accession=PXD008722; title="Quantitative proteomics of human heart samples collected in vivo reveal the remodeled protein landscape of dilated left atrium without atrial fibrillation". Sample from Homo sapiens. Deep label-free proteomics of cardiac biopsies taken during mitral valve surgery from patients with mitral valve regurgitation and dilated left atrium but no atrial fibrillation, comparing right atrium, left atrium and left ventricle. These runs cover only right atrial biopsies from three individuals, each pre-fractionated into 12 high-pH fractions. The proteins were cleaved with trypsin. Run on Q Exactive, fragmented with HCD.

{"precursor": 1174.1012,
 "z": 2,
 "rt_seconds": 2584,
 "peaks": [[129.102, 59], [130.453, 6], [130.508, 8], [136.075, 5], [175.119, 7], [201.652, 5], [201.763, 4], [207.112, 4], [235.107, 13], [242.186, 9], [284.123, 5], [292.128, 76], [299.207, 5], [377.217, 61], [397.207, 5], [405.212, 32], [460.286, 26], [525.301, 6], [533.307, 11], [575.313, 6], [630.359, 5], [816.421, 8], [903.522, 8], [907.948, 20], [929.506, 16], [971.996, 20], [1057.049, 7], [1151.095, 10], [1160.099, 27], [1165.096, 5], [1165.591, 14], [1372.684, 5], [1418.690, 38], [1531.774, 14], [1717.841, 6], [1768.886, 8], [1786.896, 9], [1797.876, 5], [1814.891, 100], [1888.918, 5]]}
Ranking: {"YAGLKPGELPT(fo)C(cam)ESLKDTIAR": "80%", "YAGLKPGELPTC(cam)ES(fo)LKDTIAR": "5%"}
Precursor neutral mass: 2346.188 Da
Fragment assignments, taking the likeliest candidate: immonium Y = 136.075 | y(1) = 175.119 | a(2) = 207.112 | b(2) = 235.107 | int(LK) = 242.186 | int(PGE) = 284.123 | b(3) = 292.128 | int(GLK) = 299.207 | a(4) = 377.217 | int(PGEL) = 397.207 | b(4) = 405.212 | y(4) = 460.286 | b(5) = 533.307 | y(5) = 575.313 | b(6) = 630.359 | b(8) = 816.421 | y(8) = 903.522 | y(16)(2+) = 907.948 | b(9) = 929.506 | y(17)(2+) = 971.996 | y(19)(2+) = 1057.049 | prec-18(2+) = 1165.096 | prec-17(2+) = 1165.591 | y(12) = 1418.690 | y(13) = 1531.774 | y(15) = 1717.841 | y(16)-17 = 1797.876 | y(16) = 1814.891